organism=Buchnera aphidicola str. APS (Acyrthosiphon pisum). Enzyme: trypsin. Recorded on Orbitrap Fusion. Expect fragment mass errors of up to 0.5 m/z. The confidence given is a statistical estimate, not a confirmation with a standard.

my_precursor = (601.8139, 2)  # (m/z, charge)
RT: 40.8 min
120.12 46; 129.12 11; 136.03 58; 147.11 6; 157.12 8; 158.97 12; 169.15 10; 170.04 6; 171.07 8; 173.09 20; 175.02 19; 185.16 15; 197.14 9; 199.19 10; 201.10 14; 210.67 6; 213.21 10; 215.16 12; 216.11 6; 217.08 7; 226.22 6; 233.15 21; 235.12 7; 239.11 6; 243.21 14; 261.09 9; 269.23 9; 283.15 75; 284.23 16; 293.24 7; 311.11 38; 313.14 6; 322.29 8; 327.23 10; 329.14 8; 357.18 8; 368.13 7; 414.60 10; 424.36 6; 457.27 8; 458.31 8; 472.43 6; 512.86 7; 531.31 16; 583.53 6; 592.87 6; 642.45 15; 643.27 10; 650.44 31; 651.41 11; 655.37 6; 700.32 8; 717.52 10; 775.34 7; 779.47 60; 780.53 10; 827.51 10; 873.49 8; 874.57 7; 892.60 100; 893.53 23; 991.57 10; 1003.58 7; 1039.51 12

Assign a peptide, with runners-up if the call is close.
YFLESQIFR
Reliability: 99%
Could also be: none close

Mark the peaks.
imm(F) (120.12), y1-18 (157.12), y1 (175.02), a2 (283.15), b2-18 (293.24), b2 (311.11), y2 (322.29), b3 (424.36), p-18^2+ (592.87), y5 (650.44), y5 M+1 (651.41), y6 (779.47), y6 M+1 (780.53), y7 (892.60), y7 M+1 (893.53), y8 (1039.51)

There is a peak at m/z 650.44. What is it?
At m/z 650.44: y5, corresponding to the last 5 residues (SQIFR), charge 1+.